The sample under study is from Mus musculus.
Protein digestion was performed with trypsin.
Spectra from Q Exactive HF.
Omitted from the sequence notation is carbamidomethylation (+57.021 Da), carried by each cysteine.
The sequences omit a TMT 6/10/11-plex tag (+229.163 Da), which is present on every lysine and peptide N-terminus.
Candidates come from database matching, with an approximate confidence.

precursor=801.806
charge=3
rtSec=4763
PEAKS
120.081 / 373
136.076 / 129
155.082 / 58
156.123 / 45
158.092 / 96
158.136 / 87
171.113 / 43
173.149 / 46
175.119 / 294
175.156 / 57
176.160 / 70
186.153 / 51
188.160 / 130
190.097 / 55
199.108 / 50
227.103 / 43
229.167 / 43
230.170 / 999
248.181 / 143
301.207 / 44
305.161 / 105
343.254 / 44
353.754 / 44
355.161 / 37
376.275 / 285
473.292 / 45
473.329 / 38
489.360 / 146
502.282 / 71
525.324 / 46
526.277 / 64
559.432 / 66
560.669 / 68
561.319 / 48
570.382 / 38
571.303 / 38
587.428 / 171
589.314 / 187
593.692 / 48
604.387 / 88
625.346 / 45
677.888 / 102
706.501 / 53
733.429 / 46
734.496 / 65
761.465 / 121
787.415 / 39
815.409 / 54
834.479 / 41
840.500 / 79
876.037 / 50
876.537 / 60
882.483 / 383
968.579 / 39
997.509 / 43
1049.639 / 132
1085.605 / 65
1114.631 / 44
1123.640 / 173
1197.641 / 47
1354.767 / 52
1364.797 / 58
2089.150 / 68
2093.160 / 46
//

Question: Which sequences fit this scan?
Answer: KFISDKDASVVGFFR
Probability correct: 99%

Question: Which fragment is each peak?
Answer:
120.081: imm(F)
158.092: y1-NH3
175.119: y1
230.170: tag ion
305.161: y2-NH3
525.324: b5²⁺
526.277: y4
559.432: a1
587.428: b1
625.346: y5
677.888: y10²⁺
706.501: a2
734.496: b2
761.465: b7²⁺
840.500: b9²⁺
882.483: y8
997.509: y9
1049.639: b5
1354.767: y10

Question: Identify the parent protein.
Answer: Protein disulfide-isomerase A3 (Pdia3, P27773), residues 147 to 161.

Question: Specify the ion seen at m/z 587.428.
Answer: At m/z 587.428: b1, corresponding to the first residue (K), charge 1+.

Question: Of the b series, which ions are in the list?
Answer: b1, b2, b5, b7 and b9.